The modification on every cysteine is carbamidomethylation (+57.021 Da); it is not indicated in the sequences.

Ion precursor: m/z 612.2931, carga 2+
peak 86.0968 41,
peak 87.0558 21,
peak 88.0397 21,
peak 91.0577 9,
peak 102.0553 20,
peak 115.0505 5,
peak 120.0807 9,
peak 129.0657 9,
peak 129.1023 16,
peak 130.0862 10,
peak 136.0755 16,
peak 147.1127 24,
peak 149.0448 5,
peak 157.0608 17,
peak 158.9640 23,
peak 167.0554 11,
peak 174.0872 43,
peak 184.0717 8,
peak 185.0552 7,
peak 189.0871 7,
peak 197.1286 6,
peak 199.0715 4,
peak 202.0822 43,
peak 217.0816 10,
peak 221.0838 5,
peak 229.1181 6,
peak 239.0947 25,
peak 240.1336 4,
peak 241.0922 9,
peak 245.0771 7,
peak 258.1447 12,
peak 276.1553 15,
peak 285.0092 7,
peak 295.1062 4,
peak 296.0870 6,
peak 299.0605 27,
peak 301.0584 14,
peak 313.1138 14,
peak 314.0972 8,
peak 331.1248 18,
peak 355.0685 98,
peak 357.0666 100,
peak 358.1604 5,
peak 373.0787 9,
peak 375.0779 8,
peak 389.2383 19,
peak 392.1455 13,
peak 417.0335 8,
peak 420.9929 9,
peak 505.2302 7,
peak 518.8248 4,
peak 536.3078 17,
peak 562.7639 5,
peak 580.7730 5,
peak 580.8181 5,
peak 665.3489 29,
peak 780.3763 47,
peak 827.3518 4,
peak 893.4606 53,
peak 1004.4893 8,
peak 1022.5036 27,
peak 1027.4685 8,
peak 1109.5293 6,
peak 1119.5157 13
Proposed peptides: {"NSELDEFLEK": 0.99}
Modifications: none
Formula: C53H82N12O21
Monoisotopic mass: 1222.5717 Da
Precursor error: -0.1 ppm
Share of listed intensity explained: 55%
Backbone bonds with an ion: 9 of 9
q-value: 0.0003
Protein match: Small ribosomal subunit protein uS3 (rps3p, A0A2K5AQV1)
Position in protein: 21-30
Protein's organism: Candidatus Nitrosocaldus
Observed mass: 1222.572 Da
Residues the ladder does not order: none
Peak identities: y7+ 893.4606, y6+ 780.3763, a2+ 174.0872, b2+ 202.0822, imm L/I 86.0968, y5+ 665.3489, y8+ 1022.5036, y1+ 147.1127, imm D 88.0397, a1+ 87.0558, imm E 102.0553, y3+ 389.2383, b3+ 331.1248, y4+ 536.3078, y1-H2O+ 129.1023, y2+ 276.1553, b3-H2O+ 313.1138, int DEF 392.1455, y2-H2O+ 258.1447, y1-NH3+ 130.0862, int SE 217.0816, imm F 120.0807, y8-H2O+ 1004.4893, b3-NH3+ 314.0972, b2-H2O+ 184.0717, b2-NH3+ 185.0552, int SE-CO 189.0871, int LDEF 505.2302, int DE 245.0771, y9+ 1109.5293, int LD 229.1181, int ELD 358.1604, int SE-H2O 199.0715

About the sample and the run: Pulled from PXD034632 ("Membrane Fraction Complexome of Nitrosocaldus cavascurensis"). Organism: Candidatus Nitrosocaldus cavascurensis. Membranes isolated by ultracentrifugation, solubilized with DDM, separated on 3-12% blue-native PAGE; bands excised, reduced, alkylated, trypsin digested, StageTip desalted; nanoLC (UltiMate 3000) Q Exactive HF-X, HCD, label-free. Experimental condition: material: cell membrane fraction; medium: freshwater medium with 1 mM ammonium chloride and 1 mM pyruvate; setting: bioreactor batch culture at 68 °C, pH 7.0; extract: n-dodecyl-beta-D-maltoside solubilized membrane proteins, blue-native PAGE gel bands. Digestion: trypsin. Charge deconvolution was applied to those fragments whose charge was readable.